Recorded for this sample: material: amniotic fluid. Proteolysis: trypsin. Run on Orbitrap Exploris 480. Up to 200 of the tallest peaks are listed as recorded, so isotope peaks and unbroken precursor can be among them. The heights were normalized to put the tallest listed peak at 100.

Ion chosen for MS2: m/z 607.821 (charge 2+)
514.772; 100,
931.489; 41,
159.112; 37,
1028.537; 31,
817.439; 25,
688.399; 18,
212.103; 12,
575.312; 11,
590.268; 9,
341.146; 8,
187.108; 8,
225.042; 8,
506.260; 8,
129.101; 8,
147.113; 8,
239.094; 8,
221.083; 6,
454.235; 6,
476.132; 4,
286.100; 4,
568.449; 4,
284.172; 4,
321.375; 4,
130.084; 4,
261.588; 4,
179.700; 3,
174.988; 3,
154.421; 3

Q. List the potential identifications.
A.
1. SVPNELNSNLK (confidence 99%)

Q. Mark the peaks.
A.
514.77	y9++
931.49	y8
159.11	a2
1028.54	y9
817.44	y7
688.40	y6
212.10	PN internal
575.31	y5
341.15	PNE internal
187.11	b2
506.26	y9-NH3++
129.10	y1-H2O
147.11	y1

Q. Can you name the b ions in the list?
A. b2.

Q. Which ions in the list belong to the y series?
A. y1, y5, y6, y7, y8 and y9.

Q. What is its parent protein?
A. Pappalysin-1 (PAPPA, Q13219), residues 1479 to 1489.

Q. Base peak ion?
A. That's y9++ at m/z 514.772, in other words the last 9 residues (PNELNSNLK), charge 2+.